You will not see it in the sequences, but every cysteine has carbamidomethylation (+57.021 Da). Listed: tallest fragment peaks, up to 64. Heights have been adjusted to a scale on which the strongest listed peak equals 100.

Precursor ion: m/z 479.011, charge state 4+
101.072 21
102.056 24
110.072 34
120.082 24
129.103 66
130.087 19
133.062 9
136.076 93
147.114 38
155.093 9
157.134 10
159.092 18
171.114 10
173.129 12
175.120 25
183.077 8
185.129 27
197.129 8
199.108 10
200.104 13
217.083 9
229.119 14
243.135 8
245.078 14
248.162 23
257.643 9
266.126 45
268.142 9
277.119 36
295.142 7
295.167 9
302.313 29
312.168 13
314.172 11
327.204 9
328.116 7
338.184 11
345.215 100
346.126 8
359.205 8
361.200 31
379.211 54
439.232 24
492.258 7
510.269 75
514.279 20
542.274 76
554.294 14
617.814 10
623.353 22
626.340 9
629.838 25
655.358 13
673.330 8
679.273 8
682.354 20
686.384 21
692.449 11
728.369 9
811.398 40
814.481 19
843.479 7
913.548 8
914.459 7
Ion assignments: 147.114 y1 +K, 248.162 y2 +T, 345.215 y3 +P, 686.384 y6 +NNI, 814.481 y7 +K, 913.548 y8 +V, 629.838 y11^2 +DET, 266.126 b2 +HQ, 379.211 b3 +L, 542.274 b4 +Y, 655.358 b5 +I, 728.369 b12^2, 129.103 y1-H2O, 130.087 y1-NH3, 327.204 y3-H2O, 361.200 b3-H2O, 514.279 a4, 171.114 internal PT-CO, 199.108 internal PT, 217.083 internal DE-CO, 229.119 internal ID, 245.078 internal DE, 328.116 internal DET-H2O, 346.126 internal DET, 439.232 internal NNIP, 101.072 Q immonium, 102.056 E immonium, 110.072 H immonium, 136.076 Y immonium
Peptide: HQLYIDETVKNNIPTK
Match probability: 99%
Modifications: none
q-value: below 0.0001
Protein match: Fibrinogen beta chain (FGB, P02676)
Location: 156-171
Taxon: Bos taurus
Neutral mass: 1912.015 Da

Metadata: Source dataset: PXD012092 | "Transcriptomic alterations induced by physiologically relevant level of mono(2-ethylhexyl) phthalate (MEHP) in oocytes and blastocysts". Sample species: Bos taurus. Experimental condition: material: in vitro matured oocytes (pool of 200). The proteins were cleaved with trypsin. For these measurements the instrument was Q Exactive.